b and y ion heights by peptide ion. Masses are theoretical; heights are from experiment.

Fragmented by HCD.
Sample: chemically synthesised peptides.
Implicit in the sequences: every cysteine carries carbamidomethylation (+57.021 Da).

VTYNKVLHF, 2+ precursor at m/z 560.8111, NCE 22
[166.086:222] "y1";
[201.123:333] "b2";
[303.145:333] "y2";
[460.753:666] "y7++";
[478.272:999] "b8++";
[511.277:777] "y8++";
[757.436:222] "y6";
[818.477:333] "b7";
[920.499:666] "y7"

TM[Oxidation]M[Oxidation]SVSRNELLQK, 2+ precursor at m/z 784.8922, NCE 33
[147.113:714] "y1";
[249.090:666] "b2";
[275.171:856] "y2";
[388.255:666] "y3";
[396.126:143] "b3";
[470.205:95] "b8++";
[501.340:333] "y4";
[534.726:999] "b9++";
[587.333:95] "y10++";
[591.268:380] "b10++";
[647.810:190] "b11++";
[660.851:190] "y11++";
[734.368:48] "y12++";
[900.526:95] "y7";
[987.558:238] "y8";
[1068.445:333] "b9";
[1086.627:190] "y9";
[1173.659:285] "y10";
[1181.529:333] "b10";
[1294.613:761] "b11";
[1320.694:95] "y11";
[1422.672:95] "b12"

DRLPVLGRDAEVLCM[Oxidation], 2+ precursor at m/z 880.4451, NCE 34
[166.053:172] "y1";
[272.135:534] "b2";
[326.084:482] "y2";
[385.219:241] "b3";
[439.168:138] "y3";
[454.277:224] "b8++";
[482.272:17] "b4";
[511.791:999] "b9++";
[538.236:34] "y4";
[547.309:69] "b10++";
[581.341:155] "b5";
[611.831:551] "b11++";
[661.365:207] "b12++";
[694.425:138] "b6";
[717.907:310] "b13++";
[738.316:52] "y6";
[751.446:52] "b7";
[797.922:396] "b14++";
[822.932:620] "y14++";
[907.547:52] "b8";
[1022.574:86] "b9";
[1066.466:17] "y9";
[1179.550:17] "y10";
[1375.671:52] "y12"

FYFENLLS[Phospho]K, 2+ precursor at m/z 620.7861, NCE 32
[147.113:210] "y1";
[311.139:999] "b2";
[314.111:280] "y2";
[540.279:90] "y4";
[654.322:200] "y5";
[783.365:170] "y6";
[930.433:889] "y7";
[1093.497:170] "y8"

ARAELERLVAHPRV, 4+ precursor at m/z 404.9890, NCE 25
[186.124:110] "y3++";
[254.653:40] "y4++";
[274.187:10] "y2";
[316.535:10] "y8+++";
[371.240:849] "y3";
[396.248:20] "y7++";
[397.244:70] "y10+++";
[413.730:40] "b7++";
[416.239:290] "b11+++";
[428.225:60] "b4";
[463.937:30] "y12+++";
[470.272:50] "b8++";
[508.299:40] "y4";
[519.806:130] "b9++";
[538.820:10] "y9++";
[555.325:999] "b10++";
[579.336:10] "y5";
[623.854:70] "b11++"